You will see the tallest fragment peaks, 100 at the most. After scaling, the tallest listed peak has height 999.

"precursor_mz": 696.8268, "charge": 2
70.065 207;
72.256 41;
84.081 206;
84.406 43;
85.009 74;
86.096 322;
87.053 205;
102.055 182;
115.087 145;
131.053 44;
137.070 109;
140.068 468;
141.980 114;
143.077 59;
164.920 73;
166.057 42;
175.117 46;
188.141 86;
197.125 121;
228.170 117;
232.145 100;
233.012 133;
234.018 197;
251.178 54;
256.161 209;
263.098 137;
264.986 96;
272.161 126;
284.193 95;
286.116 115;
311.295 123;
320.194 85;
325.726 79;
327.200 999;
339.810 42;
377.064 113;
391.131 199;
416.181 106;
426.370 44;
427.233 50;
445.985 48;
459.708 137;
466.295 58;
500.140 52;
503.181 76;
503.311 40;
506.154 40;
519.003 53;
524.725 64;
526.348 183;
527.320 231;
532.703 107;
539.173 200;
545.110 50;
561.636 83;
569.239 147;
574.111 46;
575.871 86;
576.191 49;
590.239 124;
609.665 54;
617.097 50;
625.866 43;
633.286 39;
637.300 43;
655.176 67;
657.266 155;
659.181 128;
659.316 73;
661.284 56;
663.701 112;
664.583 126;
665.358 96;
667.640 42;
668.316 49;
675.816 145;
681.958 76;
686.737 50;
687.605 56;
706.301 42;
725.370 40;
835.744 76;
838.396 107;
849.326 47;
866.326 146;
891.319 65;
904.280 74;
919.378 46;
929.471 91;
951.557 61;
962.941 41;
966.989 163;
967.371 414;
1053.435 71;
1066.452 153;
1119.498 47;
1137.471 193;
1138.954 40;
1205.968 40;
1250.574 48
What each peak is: 327.200 -> b3, 967.371 -> y8, 86.096 -> Imm-L/I, 527.320 -> b5, 256.161 -> b2, 1137.471 -> y10, 102.055 -> Imm-E, 1066.452 -> y9, 569.239 -> y10(2+), 866.326 -> y7, 115.087 -> a1, 272.161 -> int AVT, 228.170 -> a2, 284.193 -> int IAV, 524.725 -> y9-H2O(2+), 1250.574 -> y11, 175.117 -> y1, 706.301 -> y6, 506.154 -> int TC[Carbamidomethyl]ED
Plausible peptides:
  [Carbamyl]-VIAVTC[Carbamidomethyl]EDTGER - 85%
Modified residues: carbamylation on the N-terminus and carbamidomethylation on C6 | Theoretical neutral mass: 1391.6351 Da | Precursor error: +2.8 ppm | Explained intensity: 33% | Order taken from the database: E7-E11

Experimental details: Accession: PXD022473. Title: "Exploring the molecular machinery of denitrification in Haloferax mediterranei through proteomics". The sample is from Haloferax mediterranei ATCC 33500. Sample conditions: strain: R-4 (ATCC 33500); material: membrane fraction (detergent micelles); genotype: wild type; treatment: anaerobic with 50 mM nitrate (denitrifying); time: 6 days anaerobic incubation; medium: 20% salt water with 0.5% yeast extract; extract: Triton X-100 solubilised membrane proteins; method: reversed-phase peptide LC, positive ESI QTOF, Auto MS/MS. Digestion enzyme: trypsin. Fragment ions were generated by CID.